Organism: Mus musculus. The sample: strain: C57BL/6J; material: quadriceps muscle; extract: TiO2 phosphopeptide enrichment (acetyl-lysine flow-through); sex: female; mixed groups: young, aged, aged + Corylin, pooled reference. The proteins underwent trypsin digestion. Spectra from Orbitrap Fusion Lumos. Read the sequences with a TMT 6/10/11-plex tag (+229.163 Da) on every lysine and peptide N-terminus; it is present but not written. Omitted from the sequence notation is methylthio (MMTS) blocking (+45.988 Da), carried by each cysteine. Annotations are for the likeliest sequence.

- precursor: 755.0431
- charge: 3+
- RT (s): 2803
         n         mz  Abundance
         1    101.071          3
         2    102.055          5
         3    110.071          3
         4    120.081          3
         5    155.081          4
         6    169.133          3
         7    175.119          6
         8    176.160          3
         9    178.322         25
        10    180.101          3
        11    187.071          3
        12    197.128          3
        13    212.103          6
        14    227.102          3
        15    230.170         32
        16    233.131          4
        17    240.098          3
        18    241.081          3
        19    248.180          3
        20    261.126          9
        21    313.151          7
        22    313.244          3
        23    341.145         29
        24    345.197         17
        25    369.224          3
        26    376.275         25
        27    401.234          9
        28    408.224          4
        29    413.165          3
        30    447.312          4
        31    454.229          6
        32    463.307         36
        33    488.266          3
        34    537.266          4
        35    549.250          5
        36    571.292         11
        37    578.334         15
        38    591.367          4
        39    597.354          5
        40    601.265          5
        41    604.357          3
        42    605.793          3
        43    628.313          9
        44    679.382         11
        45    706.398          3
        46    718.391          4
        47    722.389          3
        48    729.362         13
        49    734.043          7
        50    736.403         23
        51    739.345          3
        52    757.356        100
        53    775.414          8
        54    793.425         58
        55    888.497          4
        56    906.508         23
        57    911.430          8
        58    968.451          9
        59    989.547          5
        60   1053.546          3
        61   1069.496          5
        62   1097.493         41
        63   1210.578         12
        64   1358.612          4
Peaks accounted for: 376.275: y1 +K | 463.307: y2 +S | 578.334: y3 +D | 679.382: y4 +T | 736.403: y5 +G | 793.425: y6 +G | 906.508: y7 +L | 1053.546: y8 +M[Oxidation] | 345.197: b1 +D | 571.292: b3 +PE | 628.313: b4 +G | 757.356: b5 +Q[Deamidated] | 911.430: b7 +PG | 968.451: b8 +G | 1097.493: b9 +E | 1210.578: b10 +L | 718.391: y5-18 | 775.414: y6-18 | 888.497: y7-18 | 989.547: y8-64 | 739.345: b5-18 | 729.362: a5 | 1069.496: a9 | 155.081: internal PG | 187.071: internal EG | 212.103: internal PGG | 227.102: internal PE | 233.131: internal LM[Oxidation]-28 | 261.126: internal LM[Oxidation] | 341.145: internal GQ[Deamidated]PG | 413.165: internal PEGQ[Deamidated] | 454.229: internal PGGEL | 601.265: internal PGGELM[Oxidation] | 102.055: imm E | 230.170: tag ion
Leading candidate: DPEGQ[Deamidated]PGGELM[Oxidation]LGGTDSK, 99%
Calculated monoisotopic mass: 2262.1091 Da
Precursor mass error: -0.7 ppm
Matched intensity: 80%
Backbone bonds with an ion: 15 of 17
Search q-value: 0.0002
Measured neutral mass: 2262.107 Da